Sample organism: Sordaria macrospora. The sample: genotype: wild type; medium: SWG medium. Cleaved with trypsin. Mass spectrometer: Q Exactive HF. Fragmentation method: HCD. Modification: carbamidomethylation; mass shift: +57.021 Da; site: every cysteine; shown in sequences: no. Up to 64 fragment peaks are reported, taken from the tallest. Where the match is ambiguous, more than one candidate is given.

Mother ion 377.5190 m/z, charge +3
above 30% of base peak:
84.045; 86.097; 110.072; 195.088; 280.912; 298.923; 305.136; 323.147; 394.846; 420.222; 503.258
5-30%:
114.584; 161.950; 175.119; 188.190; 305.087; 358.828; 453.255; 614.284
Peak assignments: 84.045 Q-NH3 immonium, 86.097 L/I immonium, 110.072 H immonium, 175.119 y1, 195.088 b2, 305.136 b3-H2O, 323.147 b3, 420.222 y4, 503.258 y5-CH4SO
Matches:
#1 HGQLQM[Oxidation]SSAR	strong
Modifications: oxidation on M6; Theoretical neutral mass: 1129.5298 Da; Intensity explained: 59%; Bond coverage: 4 of 9; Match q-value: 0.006; Protein match: UTP--glucose-1-phosphate uridylyltransferase (SMACR_04810, A0A8S8ZWD4); Observed mass: 1129.535 Da; Order taken from the database: H1-G2, L4-M6, S7-A9